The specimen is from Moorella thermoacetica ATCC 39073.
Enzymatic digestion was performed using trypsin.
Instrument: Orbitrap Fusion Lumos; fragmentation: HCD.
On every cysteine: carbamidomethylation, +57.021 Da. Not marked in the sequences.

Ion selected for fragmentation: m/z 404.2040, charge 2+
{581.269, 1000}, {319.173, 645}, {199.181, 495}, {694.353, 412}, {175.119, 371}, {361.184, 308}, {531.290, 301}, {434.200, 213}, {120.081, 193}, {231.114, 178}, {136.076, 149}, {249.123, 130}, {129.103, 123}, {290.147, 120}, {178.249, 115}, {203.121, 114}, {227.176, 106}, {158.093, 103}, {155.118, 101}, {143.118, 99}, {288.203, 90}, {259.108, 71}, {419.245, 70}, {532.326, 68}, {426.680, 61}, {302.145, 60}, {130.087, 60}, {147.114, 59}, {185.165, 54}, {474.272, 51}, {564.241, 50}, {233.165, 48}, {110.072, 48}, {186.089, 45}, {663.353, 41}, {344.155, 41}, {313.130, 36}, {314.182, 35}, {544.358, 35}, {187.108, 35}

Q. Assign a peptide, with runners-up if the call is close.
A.
1. EFGLADR, probability 99%

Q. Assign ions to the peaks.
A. y1+ (175.119), y3+ (361.184), y5+ (531.290), imm F (120.081), a2+ (249.123), y2+ (290.147), y1-NH3+ (158.093), b2-H2O+ (259.108), y4+ (474.272), y3-NH3+ (344.155)
Another precursor seems to contribute: ILFDSGR, charge 2, m/z 404.22; its peaks: b2+ (227.176), y3+ (319.173), y4+ (434.200), y5+ (581.269), y6+ (694.353)